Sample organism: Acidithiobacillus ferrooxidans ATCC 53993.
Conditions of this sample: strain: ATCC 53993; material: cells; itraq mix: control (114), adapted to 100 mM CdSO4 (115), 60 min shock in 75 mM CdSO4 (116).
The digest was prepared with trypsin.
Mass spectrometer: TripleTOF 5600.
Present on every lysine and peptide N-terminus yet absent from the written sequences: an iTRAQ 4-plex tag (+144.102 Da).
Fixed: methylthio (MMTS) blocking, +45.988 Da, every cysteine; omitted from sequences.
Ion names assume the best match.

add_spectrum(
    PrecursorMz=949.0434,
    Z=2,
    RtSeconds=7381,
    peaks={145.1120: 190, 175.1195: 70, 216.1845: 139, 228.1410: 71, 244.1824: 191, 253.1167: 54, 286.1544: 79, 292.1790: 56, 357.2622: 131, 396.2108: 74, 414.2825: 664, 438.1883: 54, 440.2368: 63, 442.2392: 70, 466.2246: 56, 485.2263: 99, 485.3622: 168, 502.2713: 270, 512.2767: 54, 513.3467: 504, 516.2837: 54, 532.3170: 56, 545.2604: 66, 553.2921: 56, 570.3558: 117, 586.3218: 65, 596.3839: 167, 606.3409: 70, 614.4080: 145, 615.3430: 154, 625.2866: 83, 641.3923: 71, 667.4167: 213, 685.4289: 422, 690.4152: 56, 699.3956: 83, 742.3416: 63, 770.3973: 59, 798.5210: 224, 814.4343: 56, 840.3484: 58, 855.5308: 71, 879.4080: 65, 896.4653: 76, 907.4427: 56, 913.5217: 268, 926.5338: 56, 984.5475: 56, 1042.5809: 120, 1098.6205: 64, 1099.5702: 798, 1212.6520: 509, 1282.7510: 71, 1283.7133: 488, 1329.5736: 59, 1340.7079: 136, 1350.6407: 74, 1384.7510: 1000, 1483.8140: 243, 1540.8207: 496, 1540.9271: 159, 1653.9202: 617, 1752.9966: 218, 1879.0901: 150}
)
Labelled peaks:
| m/z | ion |
|---|---|
| 175.1195 | y1 |
| 502.2713 | y4 |
| 913.5217 | y8 |
| 1042.5809 | y9 |
| 1099.5702 | y10 |
| 1212.6520 | y11 |
| 1283.7133 | y12 |
| 1384.7510 | y13 |
| 1483.8140 | y14 |
| 1540.8207 | y15 |
| 1653.9202 | y16 |
| 244.1824 | b1 |
| 357.2622 | b2 |
| 414.2825 | b3 |
| 513.3467 | b4 |
| 614.4080 | b5 |
| 685.4289 | b6 |
| 798.5210 | b7 |
| 855.5308 | b8 |
| 1098.6205 | b10 |
| 1282.7510 | b12 |
| 286.1544 | y2-NH3 |
| 596.3839 | b5-H2O |
| 667.4167 | b6-H2O |
| 216.1845 | a1 |
Ranked matches:
1) VLGVTALGENLAIAQQR: firm
Mods: only the fixed ones | Elemental formula: C80[13C]3H145N24[15N]O25 | Monoisotopic mass: 1896.0914 Da | Explained intensity: 71% | Bond coverage: 13 of 16 | Measured neutral mass: 1896.072 Da